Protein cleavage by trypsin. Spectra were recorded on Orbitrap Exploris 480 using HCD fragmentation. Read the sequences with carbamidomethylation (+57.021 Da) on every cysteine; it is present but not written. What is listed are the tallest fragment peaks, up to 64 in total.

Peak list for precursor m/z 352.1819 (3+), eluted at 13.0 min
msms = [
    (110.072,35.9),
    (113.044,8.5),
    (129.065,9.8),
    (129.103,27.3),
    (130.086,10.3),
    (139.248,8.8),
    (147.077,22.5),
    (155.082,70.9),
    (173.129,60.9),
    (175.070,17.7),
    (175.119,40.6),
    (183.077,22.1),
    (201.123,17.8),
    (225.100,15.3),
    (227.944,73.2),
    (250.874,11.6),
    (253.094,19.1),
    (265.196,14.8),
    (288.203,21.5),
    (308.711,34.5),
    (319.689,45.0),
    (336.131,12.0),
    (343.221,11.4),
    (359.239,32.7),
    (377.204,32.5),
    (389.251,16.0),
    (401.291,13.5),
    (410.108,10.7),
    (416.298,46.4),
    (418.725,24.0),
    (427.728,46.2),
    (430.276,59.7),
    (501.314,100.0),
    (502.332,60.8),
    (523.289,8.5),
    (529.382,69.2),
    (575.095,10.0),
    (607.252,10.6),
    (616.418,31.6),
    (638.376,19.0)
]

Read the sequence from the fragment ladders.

Precursor: m/z 352.1819; charge: 3+; neutral mass: 1053.524 Da.

Reading from the C-terminal end, the y series starts at water plus a proton (19.018):
y1 175.119: +156.101 = R
y2 288.203: +113.084 = L/I
y3 359.239: +71.036 = A
y4 430.276: +71.037 = A
y5 501.314: +71.038 = A
y6 638.376: +137.062 = H
From the last y ion up to MH+: 416.16 = a gap (residues unknown)

That gives <gap 416.16>HAAALR; these steps do not settle the rest. Leu and Ile weigh the same, so both are written L.

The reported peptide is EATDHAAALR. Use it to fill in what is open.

EATD accounts for the 416.16 gap (calc. 416.154).
Total: 1053.520 Da calculated, 1053.524 Da from the precursor.

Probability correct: 99%
Peak identities: [(175.12, "y1+"), (288.20, "y2+"), (359.24, "y3+"), (430.28, "y4+"), (501.31, "y5+"), (638.38, "y6+"), (319.69, "y6++"), (377.20, "y7++"), (427.73, "y8++"), (418.73, "y8-H2O++"), (183.08, "b2-H2O+"), (607.25, "b6-H2O+"), (225.10, "internal DH-CO"), (253.09, "internal DH"), (110.07, "imm H")]